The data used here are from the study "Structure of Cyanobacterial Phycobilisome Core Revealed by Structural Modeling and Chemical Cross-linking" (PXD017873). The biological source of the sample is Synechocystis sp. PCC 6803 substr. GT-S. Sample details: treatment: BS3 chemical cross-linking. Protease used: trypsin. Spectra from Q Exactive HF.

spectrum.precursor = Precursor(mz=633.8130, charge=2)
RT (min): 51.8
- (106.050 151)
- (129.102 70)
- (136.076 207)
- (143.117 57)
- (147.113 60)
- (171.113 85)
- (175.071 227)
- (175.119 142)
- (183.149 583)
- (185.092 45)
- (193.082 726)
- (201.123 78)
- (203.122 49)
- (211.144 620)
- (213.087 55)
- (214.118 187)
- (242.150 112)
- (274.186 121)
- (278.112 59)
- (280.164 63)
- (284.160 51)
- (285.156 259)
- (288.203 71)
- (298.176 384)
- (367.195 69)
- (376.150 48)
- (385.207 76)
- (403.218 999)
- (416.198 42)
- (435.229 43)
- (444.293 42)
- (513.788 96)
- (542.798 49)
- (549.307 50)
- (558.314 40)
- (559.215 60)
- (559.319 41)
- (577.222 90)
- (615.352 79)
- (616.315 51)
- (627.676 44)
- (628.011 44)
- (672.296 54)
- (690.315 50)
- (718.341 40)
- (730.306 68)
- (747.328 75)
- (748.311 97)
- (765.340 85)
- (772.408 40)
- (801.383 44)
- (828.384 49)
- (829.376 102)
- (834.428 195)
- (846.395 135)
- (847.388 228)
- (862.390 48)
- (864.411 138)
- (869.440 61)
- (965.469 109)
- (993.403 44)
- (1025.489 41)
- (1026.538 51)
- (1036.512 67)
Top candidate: ETYNSLGVPISS
Probability correct: 99%
Alternatives: n/a
Modified residues: none
Explained intensity: 64%
Backbone bonds with an ion: 4 of 11
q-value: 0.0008
From protein: Allophycocyanin beta chain (apcB, Q01952)
Taxon: Synechocystis sp.
Specificity: one end was not made by the enzyme
Annotated peaks: 106.050 y1 | 136.076 imm(Y) | 143.117 internal LG-CO | 171.113 internal LG | 175.071 y2-H2O | 183.149 internal PI-CO | 193.082 y2 | 201.123 internal SL | 211.144 internal PI | 213.087 b2-H2O | 278.112 internal YN | 280.164 internal PIS-H2O | 298.176 internal PIS | 376.150 b3-H2O | 385.207 y4-H2O | 403.218 y4 | 577.222 b5-H2O | 690.315 b6-H2O | 747.328 b7-H2O | 748.311 b7-NH3 | 765.340 b7 | 846.395 b8-H2O | 847.388 b8-NH3 | 864.411 b8